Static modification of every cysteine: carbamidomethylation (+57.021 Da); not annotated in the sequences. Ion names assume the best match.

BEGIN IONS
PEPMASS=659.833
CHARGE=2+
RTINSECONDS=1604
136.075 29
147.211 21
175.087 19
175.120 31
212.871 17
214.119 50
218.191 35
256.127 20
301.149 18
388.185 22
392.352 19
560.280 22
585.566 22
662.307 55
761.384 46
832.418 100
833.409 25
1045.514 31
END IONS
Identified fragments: 175.120 y1 | 662.307 y6 | 761.384 y7 | 832.418 y8 | 388.185 b4 | 256.127 b3-H2O | 214.119 internal VN
Candidates: {"SSVNVAVSPTSDR": 0.99}
Mods: none; Molecular formula: C53H91N17O22; Theoretical neutral mass: 1317.6525 Da; Intensity explained: 56%; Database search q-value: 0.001; Protein: Aconitate hydratase, mitochondrial (acoA, Q4WLN1); Residues: 557-569; Observed mass: 1317.651 Da; Order taken from the database: S1-N4, S8-D12

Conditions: The biological source of the sample is Aspergillus fumigatus CEA10. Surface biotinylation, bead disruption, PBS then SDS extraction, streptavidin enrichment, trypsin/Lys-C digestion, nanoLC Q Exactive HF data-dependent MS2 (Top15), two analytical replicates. Sample conditions: strain: CEA10; extract: SDS buffer extract. Cleaved with trypsin. The measurements were made on Q Exactive HF.